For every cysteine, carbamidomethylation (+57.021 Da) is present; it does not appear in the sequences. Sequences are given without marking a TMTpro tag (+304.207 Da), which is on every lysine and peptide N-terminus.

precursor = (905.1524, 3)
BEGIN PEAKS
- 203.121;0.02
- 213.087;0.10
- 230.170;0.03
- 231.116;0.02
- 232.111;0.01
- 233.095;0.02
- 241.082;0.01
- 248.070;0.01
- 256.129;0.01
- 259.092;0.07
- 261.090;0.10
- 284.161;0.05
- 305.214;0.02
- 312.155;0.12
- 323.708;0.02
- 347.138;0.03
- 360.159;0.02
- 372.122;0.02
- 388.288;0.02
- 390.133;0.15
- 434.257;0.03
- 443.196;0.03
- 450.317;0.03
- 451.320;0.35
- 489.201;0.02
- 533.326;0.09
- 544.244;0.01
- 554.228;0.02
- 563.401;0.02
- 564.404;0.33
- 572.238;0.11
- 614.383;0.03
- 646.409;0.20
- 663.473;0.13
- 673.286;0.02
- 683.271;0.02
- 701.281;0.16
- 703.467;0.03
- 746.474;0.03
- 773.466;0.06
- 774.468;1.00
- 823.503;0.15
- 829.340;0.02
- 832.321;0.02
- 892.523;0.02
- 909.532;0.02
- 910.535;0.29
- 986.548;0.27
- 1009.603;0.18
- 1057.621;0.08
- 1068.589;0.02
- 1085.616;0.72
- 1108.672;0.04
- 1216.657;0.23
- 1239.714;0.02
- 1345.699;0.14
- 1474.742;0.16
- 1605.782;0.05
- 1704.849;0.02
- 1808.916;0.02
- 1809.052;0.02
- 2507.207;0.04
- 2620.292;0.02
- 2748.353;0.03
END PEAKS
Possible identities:
  EVIQPDVMEEMVVSCVIK (almost certain)
Molecular formula: C106[13C]14H203N23[15N]4O36S3
Calculated monoisotopic mass: 2712.4397 Da
Mass error: -1.6 ppm
Intensity explained: 91%
Bond coverage: 16 of 17
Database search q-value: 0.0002
Organism: Rattus norvegicus
Precursor neutral mass: 2712.435 Da
Explained peaks: 203.121 = internal-VM-CO, 213.087 = internal-PD, 231.116 = internal-VM, 233.095 = internal-ME-CO, 241.082 = internal-EE-H2O, 248.070 = internal-SC, 259.092 = internal-EE, 261.090 = internal-ME, 305.214 = tag ion, 312.155 = internal-PDV, 347.138 = internal-VSC, 360.159 = internal-VME, 372.122 = internal-MEE-H2O, 390.133 = internal-MEE, 434.257 = b1, 443.196 = internal-PDVM, 451.320 = y1, 489.201 = internal-VMEE, 533.326 = b2, 564.404 = y2, 572.238 = internal-PDVME, 646.409 = b3, 663.473 = y3, 701.281 = internal-PDVMEE, 746.474 = a4, 774.468 = b4, 823.503 = y4, 892.523 = y5-H2O, 910.535 = y5, 986.548 = b6, 1009.603 = y6, 1057.621 = a7, 1068.589 = b7-NH3, 1085.616 = b7, 1108.672 = y7, 1216.657 = b8, 1239.714 = y8, 1345.699 = b9, 1474.742 = b10, 1605.782 = b11, 1704.849 = b12

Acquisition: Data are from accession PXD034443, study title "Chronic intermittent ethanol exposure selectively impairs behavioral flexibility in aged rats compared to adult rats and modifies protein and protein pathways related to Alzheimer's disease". Sample origin: Rattus norvegicus. The sample: material: hippocampus; time: young adult (8 weeks old at start); tmt mix: ethanol gavage and water gavage rats; fraction: 22. enzyme=trypsin. Which instrument? Q Exactive HF.